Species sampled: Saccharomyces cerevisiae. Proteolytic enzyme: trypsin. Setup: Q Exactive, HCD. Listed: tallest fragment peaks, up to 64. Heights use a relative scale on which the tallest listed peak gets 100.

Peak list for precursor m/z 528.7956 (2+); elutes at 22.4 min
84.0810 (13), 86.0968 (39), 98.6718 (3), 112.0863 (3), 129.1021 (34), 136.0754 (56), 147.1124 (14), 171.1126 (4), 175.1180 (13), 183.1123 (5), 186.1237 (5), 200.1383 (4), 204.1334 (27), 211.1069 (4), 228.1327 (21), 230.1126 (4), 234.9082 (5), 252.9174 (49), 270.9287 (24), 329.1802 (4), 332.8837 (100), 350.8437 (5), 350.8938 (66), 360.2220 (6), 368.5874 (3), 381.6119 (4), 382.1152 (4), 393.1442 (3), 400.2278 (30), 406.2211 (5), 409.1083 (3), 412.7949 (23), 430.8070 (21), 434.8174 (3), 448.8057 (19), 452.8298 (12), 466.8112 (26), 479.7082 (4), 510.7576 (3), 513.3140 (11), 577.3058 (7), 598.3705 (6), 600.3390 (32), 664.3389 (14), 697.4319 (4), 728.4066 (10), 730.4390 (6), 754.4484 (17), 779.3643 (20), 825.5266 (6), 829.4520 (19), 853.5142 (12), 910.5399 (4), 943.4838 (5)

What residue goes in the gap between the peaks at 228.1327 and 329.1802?
Gap of 101.0475 observed, consistent with residue mass 101.0477 for threonine (T).

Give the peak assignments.
- 86.0968: imm L/I
- 112.0863: imm R-NH3
- 175.1180: y1
- 200.1383: a2
- 211.1069: b2-NH3
- 228.1327: b2
- 329.1802: b3
- 400.2278: y3
- 406.2211: y7-H2O++
- 513.3140: y4
- 600.3390: y5
- 728.4066: y6
- 829.4520: y7
- 943.4838: y8

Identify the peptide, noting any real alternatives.
LNTQSLPQR - 0.99